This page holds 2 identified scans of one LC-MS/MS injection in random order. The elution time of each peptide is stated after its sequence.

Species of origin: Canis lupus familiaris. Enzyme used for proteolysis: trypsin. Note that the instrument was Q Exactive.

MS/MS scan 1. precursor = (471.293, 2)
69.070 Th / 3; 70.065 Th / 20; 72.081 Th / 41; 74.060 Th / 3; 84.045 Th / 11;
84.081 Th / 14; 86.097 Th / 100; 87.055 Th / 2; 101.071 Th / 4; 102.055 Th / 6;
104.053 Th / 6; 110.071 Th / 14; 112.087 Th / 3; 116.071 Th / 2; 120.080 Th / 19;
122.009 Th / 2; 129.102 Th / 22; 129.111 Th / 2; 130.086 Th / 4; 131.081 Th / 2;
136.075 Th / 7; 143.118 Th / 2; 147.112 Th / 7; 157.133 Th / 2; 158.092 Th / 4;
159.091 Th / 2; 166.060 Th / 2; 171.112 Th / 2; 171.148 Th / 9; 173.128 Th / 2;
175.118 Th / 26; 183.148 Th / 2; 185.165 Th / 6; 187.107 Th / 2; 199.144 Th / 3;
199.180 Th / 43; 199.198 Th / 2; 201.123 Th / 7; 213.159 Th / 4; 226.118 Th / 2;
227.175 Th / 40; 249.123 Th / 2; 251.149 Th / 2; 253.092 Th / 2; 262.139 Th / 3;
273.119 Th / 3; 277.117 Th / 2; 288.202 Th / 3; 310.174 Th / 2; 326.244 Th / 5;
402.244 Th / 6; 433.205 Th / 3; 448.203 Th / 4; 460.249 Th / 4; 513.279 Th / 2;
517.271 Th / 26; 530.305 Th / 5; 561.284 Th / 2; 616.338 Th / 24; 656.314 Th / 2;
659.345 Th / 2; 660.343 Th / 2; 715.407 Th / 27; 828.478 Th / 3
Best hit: ILVVGGIDR
Chance of being right: 0.99
Ion assignments: L/I immonium 86.097, a2 199.180, V immonium 72.081, b2 227.175, y7 715.407, y1 175.118, y5 517.271, y6 616.338, internal VV-CO 171.148, internal LV-CO 185.165, b3 326.244, internal LV 213.159, y1-NH3 158.092, y4 460.249, y2-NH3 273.119, R-NH3 immonium 112.087, internal VV 199.144, internal GI 171.112, internal GI-CO 143.118
RT: 33.2 min

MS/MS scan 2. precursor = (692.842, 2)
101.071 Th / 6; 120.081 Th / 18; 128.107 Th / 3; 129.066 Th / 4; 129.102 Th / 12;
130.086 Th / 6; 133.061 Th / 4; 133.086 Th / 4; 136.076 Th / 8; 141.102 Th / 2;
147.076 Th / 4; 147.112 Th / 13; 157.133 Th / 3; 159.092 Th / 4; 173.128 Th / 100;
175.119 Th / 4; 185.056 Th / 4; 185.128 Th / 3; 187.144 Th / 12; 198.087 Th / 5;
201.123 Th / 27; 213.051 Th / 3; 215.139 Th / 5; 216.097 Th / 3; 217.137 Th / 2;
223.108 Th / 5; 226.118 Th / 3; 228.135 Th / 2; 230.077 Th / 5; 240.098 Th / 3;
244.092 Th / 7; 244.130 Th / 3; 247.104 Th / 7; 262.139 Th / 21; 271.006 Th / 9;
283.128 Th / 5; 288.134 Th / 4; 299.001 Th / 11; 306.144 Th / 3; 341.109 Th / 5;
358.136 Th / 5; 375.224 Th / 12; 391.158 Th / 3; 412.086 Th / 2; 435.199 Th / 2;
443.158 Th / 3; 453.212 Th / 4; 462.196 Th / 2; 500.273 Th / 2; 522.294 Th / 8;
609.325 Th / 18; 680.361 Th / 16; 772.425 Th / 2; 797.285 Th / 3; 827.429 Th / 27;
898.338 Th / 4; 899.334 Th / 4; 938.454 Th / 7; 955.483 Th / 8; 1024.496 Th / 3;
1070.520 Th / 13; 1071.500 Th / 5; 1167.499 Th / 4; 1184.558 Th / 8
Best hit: SLNDQFASFIDK
Chance of being right: 0.99
Ion assignments: a2 173.128, b2 201.123, y7 827.429, y2 262.139, F immonium 120.081, y5 609.325, y6 680.361, y9 1070.520, y1 147.112, y1-H2O 129.102, y3 375.224, y4 522.294, y8 955.483, y10 1184.558, internal DQ 244.092, y8-NH3 938.454, Q immonium 101.071, y1-NH3 130.086, internal ND 230.077, internal NDQ 358.136, internal FAS-H2O 288.134, internal FASF 453.212, internal FAS 306.144, internal DQ-CO 216.097, internal DQF 391.158, y2-H2O 244.130, internal LN 228.135, internal DQFA 462.196
RT: 49.2 min